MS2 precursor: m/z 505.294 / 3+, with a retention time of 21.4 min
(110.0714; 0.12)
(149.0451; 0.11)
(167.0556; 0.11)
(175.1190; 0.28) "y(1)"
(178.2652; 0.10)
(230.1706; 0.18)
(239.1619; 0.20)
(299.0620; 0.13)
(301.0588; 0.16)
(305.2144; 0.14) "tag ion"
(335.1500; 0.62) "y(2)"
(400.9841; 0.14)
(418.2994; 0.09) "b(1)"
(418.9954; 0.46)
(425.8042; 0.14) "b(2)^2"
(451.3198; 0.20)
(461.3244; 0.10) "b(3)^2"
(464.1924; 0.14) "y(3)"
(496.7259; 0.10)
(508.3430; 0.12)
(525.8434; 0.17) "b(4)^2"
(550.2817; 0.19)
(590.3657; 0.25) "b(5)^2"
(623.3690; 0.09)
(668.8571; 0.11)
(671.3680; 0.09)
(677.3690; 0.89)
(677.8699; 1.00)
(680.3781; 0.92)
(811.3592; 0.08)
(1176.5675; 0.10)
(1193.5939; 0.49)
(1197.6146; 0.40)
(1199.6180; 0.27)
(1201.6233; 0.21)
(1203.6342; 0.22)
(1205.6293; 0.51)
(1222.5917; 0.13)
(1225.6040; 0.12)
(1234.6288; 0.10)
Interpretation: [TMTpro]-LK[TMTpro]AEEC[Carbamidomethyl]R
Confidence: very high
Modified residues: a TMTpro tag on the N-terminus, a TMTpro tag on K2 and carbamidomethylation on C6
Chemical formula: C52[13C]14H114N14[15N]4O19S
Calculated mass: 1512.8579 Da
Matched intensity: 19%
Bond coverage: 6 of 6
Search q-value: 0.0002
Protein: Synaptopodin-2 (Synpo2, Q91YE8)
Order not fixed by the main ion series: none

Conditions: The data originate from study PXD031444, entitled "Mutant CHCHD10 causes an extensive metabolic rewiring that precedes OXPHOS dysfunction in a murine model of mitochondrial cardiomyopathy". Derived from Mus musculus. The sample: material: heart. Protease used: trypsin. Instrument: Orbitrap Fusion Lumos, HCD.